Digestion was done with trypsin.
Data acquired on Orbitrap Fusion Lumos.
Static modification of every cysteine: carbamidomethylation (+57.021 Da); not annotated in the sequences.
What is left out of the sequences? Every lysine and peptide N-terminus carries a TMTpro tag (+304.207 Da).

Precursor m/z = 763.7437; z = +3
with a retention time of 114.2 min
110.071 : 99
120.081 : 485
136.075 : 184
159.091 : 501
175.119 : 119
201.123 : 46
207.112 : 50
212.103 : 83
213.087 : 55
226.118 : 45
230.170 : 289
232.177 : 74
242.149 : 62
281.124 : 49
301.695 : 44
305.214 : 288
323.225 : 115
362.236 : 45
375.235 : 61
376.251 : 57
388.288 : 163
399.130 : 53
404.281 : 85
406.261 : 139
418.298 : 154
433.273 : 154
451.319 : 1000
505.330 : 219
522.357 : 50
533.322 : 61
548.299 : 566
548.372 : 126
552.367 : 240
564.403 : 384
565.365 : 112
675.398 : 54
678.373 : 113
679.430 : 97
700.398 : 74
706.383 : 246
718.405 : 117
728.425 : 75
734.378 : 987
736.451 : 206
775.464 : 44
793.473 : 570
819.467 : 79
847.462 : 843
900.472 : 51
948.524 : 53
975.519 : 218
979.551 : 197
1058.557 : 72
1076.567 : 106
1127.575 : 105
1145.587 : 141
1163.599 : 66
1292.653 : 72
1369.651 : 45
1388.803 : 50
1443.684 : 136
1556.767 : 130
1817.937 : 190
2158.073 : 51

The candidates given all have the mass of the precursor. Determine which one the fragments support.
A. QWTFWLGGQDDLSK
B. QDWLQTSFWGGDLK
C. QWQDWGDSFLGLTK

QDWLQTSFWGGDLK, option B. b and y ions matched: 2 for A, 13 for B and 3 for C.

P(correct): 99%
Marked peaks: y1 = 451.319 | y2 = 564.403 | y3 = 679.430 | y4 = 736.451 | y5 = 793.473 | y6 = 979.551 | b1 = 433.273 | b2 = 548.299 | b3 = 734.378 | b4 = 847.462 | b5 = 975.519 | b6 = 1076.567 | b7 = 1163.599 | y5-H2O = 775.464 | b6-H2O = 1058.557 | b7-H2O = 1145.587 | b8-H2O = 1292.653 | a3 = 706.383 | a4 = 819.467 | internal LQ = 242.149 | Imm-F = 120.081 | Imm-W = 159.091 | cleaved tag = 305.214